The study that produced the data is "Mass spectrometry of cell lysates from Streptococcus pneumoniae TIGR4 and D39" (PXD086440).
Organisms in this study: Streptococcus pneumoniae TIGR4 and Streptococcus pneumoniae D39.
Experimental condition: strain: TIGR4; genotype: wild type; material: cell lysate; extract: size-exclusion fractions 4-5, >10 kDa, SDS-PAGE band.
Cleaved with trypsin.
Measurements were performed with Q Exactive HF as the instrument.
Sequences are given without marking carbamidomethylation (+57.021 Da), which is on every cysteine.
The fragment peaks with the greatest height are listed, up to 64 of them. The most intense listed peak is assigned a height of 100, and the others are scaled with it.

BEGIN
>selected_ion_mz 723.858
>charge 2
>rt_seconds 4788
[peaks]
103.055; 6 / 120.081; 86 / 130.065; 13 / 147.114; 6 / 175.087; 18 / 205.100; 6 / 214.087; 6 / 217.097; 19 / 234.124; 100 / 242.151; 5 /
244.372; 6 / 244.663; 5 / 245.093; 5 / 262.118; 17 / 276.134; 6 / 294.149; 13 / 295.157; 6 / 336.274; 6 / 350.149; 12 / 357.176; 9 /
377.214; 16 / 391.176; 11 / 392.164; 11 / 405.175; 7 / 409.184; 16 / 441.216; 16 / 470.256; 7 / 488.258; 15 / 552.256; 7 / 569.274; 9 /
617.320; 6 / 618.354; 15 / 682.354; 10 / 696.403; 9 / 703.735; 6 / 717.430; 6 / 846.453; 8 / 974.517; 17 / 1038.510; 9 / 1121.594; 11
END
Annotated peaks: a2 = 234.124 | immonium F = 120.081 | b2 = 262.118 | y3 = 441.216 | b3 = 409.184 | y2 = 294.149 | y10-CH4SO = 1121.594 | b3-H2O = 391.176 | b3-NH3 = 392.164 | y5 = 682.354 | int(GAEV) = 357.176 | y4 = 569.274 | y9 = 1038.510 | int(EVLQ) = 470.256 | int(FGAE) = 405.175 | y4-NH3 = 552.256 | int(QF) = 276.134 | y1 = 147.114 | y6-CH4SO = 717.430 | int(LQ) = 242.151 | b2-NH3 = 245.093
First choice: NFFGAEVLQFM(ox)K [probable, 90%]; else NFFGAEVLQYMK [outside chance, 10%]
More than one sequence is compatible with the scan.
Mods: oxidation on M11; Formula: C68H99N15O18S; Theoretical neutral mass: 1445.7013 Da; Explained intensity: 65%; Taxon: Streptococcus pneumoniae